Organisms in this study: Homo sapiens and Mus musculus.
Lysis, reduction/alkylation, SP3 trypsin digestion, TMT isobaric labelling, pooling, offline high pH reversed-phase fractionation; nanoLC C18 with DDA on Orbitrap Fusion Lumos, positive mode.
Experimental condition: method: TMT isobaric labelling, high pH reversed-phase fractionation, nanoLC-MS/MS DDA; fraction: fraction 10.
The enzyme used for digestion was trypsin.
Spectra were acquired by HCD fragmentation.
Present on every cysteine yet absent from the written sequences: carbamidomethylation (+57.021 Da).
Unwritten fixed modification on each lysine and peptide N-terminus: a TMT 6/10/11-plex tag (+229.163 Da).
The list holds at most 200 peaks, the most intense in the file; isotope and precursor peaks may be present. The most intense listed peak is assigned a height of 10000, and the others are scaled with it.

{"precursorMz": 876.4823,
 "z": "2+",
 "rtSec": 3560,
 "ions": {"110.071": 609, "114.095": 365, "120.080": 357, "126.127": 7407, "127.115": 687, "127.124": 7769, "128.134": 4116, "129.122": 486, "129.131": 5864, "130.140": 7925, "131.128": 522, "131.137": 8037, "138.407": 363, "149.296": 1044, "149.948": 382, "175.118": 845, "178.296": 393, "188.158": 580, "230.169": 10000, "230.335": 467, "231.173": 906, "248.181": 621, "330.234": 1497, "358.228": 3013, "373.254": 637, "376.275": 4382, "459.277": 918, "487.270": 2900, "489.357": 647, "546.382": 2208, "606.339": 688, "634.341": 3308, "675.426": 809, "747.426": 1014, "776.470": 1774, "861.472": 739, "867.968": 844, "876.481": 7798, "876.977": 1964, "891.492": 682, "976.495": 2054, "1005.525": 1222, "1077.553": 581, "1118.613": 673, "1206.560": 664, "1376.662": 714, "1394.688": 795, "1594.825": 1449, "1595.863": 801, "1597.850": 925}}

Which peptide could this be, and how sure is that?
* QEFINDTEGLK - secure, 99%

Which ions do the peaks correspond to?
230.17 is tag ion; 131.14 is reporter ion; 130.14 is reporter ion; 876.48 is parent(2+); 127.12 is reporter ion; 126.13 is reporter ion; 129.13 is reporter ion; 376.28 is y1; 128.13 is reporter ion; 634.34 is b3; 358.23 is b1; 487.27 is b2; 546.38 is y3; 976.50 is b6; 876.98 is parent(2+) isotope; 776.47 is y5; 330.23 is a1; 1005.53 is y7; 747.43 is b4; 459.28 is a2; 231.17 is tag ion isotope; 867.97 is parent-17(2+); 675.43 is y4; 861.47 is b5; 1376.66 is b10; 606.34 is a3; 891.49 is y6; 1118.61 is y8; 1206.56 is b8; 489.36 is y2; 1077.55 is b7; 120.08 is Imm-F

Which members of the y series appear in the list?
y1, y2, y3, y4, y5, y6, y7 and y8.

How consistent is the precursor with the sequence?
That is an error of -0.4 ppm, since the calculated m/z is 876.4826.

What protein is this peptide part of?
Zinc finger homeobox protein 4 (Zfhx4, Q9JJN2, Mus musculus), residues 1840 to 1850.

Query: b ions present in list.
b1, b2, b3, b4, b5, b6, b7, b8 and b10.